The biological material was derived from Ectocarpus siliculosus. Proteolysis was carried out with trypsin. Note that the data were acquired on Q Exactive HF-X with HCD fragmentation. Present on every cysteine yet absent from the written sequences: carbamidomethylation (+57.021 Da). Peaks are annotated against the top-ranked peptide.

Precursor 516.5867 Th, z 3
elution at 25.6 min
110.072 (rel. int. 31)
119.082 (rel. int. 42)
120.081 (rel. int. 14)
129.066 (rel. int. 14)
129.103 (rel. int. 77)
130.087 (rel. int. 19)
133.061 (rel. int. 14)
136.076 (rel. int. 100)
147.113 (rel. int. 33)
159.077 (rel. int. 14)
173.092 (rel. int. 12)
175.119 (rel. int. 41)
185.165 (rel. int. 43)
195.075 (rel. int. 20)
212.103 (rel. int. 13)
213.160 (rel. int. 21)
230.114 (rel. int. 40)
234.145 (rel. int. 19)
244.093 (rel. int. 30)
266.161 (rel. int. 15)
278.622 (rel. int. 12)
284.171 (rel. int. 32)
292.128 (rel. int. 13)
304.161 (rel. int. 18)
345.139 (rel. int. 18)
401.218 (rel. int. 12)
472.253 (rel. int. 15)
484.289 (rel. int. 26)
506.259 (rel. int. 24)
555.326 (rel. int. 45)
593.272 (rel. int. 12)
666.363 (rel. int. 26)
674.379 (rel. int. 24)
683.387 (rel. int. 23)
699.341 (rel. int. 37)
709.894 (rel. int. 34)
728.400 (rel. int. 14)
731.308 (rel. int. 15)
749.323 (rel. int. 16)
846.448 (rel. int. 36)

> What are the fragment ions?
110.072 (immonium H), 129.103 (y_1-H2O), 130.087 (y_1-NH3), 136.076 (immonium Y), 147.113 (y_1), 159.077 (int(AS)), 212.103 (b_2-H2O), 230.114 (b_2), 244.093 (int(QD)), 266.161 (y_2-H2O), 284.171 (y_2), 292.128 (int(QY)), 345.139 (b_3), 484.289 (y_4), 555.326 (y_5), 666.363 (y_6-NH3), 683.387 (y_6), 846.448 (y_7)

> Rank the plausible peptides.
TQDQTQYQASLHK - 0.99

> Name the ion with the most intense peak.
Assignment for m/z 136.076: immonium Y, i.e. the immonium ion of tyrosine.

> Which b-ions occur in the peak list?
b2 and b3.

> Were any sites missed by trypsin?
No site was missed.

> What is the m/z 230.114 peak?
m/z 230.114, ion b_2, the first 2 residues (TQ), charge 1+.